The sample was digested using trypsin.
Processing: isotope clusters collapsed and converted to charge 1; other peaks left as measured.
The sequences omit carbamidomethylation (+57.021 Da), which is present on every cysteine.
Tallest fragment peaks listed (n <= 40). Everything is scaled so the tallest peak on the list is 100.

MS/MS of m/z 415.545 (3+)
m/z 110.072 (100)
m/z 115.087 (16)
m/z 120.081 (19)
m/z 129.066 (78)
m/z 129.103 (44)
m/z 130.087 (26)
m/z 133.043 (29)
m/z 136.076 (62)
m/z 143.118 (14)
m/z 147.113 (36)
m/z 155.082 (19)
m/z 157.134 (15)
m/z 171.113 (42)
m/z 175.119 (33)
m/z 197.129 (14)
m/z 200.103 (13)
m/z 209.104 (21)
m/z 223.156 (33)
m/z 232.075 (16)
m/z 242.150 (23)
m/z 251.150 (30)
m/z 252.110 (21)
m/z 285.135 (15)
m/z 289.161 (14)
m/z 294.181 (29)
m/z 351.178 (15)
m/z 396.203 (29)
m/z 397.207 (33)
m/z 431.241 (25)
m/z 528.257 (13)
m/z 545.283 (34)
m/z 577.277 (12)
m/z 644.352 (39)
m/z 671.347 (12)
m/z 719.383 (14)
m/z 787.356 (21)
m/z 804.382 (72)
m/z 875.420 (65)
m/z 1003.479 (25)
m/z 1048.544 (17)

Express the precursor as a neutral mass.
Taking the proton mass 1.00728 off the m/z and then multiplying by 3 gives 1243.613 Da.

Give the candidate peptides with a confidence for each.
GALGAACVNHFK (prob. 99%)

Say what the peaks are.
147.11: y1, 294.18: y2, 431.24: y3, 545.28: y4, 644.35: y5, 804.38: y6, 875.42: y7, 1003.48: y9, 129.07: b2, 242.15: b3, 129.10: y1-H2O, 130.09: y1-NH3, 528.26: y4-NH3, 787.36: y6-NH3, 143.12: internal-LG-CO, 171.11: internal-LG, 200.10: internal-GAA, 232.08: internal-AC, 252.11: internal-NH, 285.14: internal-HF, 351.18: internal-VNH, 110.07: Imm-H, 120.08: Imm-F, 133.04: Imm-C(cam)

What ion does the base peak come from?
m/z 110.072 is assigned as Imm-H, that is, the immonium ion of histidine.

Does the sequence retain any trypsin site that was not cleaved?
None.

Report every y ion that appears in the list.
y1, y2, y3, y4, y5, y6, y7 and y9.

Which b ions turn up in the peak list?
b2 and b3.